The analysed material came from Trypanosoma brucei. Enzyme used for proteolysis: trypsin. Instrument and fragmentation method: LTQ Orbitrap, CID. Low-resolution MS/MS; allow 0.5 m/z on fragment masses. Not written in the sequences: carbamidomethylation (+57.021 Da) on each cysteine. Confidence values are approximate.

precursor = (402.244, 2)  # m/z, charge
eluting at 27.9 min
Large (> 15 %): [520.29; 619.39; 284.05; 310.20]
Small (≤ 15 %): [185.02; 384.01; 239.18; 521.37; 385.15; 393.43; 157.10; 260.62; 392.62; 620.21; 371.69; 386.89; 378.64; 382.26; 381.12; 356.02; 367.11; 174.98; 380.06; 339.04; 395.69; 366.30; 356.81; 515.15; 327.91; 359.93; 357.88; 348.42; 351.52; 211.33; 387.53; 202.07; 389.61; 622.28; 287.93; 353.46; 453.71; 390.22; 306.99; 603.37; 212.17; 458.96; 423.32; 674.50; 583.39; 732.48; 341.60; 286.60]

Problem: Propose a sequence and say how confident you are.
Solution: AIVPFTR
Assignment confidence: very strong
Other contenders: nothing close

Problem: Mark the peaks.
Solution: 174.98 (y1) | 185.02 (b2) | 260.62 (y4(2+)) | 284.05 (b3) | 310.20 (y5(2+)) | 381.12 (b4) | 520.29 (y4) | 521.37 (y4 isotope) | 619.39 (y5) | 620.21 (y5 isotope)

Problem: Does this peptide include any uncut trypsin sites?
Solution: No, none.

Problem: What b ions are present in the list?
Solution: b2, b3 and b4.